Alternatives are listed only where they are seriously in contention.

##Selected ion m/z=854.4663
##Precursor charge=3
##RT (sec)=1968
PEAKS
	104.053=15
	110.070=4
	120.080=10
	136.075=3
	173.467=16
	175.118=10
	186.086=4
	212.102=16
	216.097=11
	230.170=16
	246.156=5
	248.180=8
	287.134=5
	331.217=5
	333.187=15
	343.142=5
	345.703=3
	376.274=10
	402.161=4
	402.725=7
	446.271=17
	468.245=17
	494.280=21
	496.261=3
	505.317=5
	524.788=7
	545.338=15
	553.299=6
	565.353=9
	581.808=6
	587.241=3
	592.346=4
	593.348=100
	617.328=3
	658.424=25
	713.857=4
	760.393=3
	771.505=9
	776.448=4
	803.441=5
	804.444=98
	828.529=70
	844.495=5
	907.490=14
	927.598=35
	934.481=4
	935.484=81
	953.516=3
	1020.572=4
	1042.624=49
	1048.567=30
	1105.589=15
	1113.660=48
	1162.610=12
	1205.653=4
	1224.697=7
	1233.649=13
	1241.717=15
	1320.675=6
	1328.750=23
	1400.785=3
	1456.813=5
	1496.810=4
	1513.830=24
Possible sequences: {"[TMT6plex]-TYVPNMIGGASQADVGILVISAR": 0.99}
PTMs: a TMT 6/10/11-plex tag on the N-terminus; Error: -4.5 ppm; Bonds covered: 21 of 22; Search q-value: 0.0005; From protein: Elongation factor 1-alpha (CTHT_0042620, G0SAK6); Taxon: Chaetomium thermophilum; Measured neutral mass: 2560.377 Da; Residues the ladder does not order: P4-N5
Peak assignments: 104.053 -> immonium M, 136.075 -> immonium Y, 175.118 -> y1, 186.086 -> internal-GGA, 212.102 -> internal-PN, 216.097 -> internal-SQ, 230.170 -> whole tag, 246.156 -> y2, 287.134 -> internal-ASQ, 331.217 -> b1, 333.187 -> y3, 343.142 -> internal-PNM, 402.161 -> internal-SQAD, 446.271 -> y4, 494.280 -> b2, 545.338 -> y5, 565.353 -> a3, 593.348 -> b3, 658.424 -> y6, 771.505 -> y7, 776.448 -> a5, 804.444 -> b5, 828.529 -> y8, 907.490 -> a6, 927.598 -> y9, 935.484 -> b6, 1020.572 -> a7, 1042.624 -> y10, 1048.567 -> b7, 1105.589 -> b8, 1113.660 -> y11, 1162.610 -> b9, 1205.653 -> a10, 1224.697 -> y12-NH3, 1233.649 -> b10, 1241.717 -> y12, 1320.675 -> b11, 1328.750 -> y13, 1456.813 -> y15, 1496.810 -> y16-NH3, 1513.830 -> y16

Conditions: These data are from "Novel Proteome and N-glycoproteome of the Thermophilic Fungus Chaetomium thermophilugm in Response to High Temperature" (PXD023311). The sample originates from Thermochaetoides thermophila. Proteins were cut into peptides with trypsin. Which instrument and fragmentation? Q Exactive Plus and HCD.